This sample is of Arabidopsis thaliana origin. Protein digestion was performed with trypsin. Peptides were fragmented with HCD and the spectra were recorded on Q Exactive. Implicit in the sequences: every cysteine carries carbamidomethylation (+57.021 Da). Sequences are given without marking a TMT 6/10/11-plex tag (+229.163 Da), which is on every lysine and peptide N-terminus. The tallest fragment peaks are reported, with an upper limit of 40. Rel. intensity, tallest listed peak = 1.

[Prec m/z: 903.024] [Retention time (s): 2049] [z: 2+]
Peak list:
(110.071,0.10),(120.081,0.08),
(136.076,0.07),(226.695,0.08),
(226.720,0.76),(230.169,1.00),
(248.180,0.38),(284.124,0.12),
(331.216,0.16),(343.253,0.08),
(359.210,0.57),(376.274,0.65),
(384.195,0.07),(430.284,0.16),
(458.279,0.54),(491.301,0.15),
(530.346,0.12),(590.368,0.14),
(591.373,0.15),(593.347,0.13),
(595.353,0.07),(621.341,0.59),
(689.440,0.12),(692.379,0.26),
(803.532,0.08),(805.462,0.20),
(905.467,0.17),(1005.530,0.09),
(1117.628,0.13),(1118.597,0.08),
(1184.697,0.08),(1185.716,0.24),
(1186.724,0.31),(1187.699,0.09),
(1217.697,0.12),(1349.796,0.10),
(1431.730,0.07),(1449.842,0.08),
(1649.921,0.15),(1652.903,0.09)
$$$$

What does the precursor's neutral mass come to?
Subtract 1.00728 from the m/z and multiply the result by 2: 1804.033 Da.

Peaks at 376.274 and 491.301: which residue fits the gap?
A difference of 115.027 is observed; it matches aspartate (D), residue mass 115.027.

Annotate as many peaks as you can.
[(136.076, "Imm-Y"), (230.169, "intact tag"), (284.124, "int PGE"), (331.216, "a1"), (359.210, "b1"), (376.274, "y1"), (430.284, "a2"), (458.279, "b2"), (491.301, "y2"), (590.368, "y3"), (593.347, "a3"), (621.341, "b3"), (689.440, "y4"), (1184.697, "y9")]

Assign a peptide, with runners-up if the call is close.
EVYPGEVLVVDK
Est. probability: 99%
Alternatives: none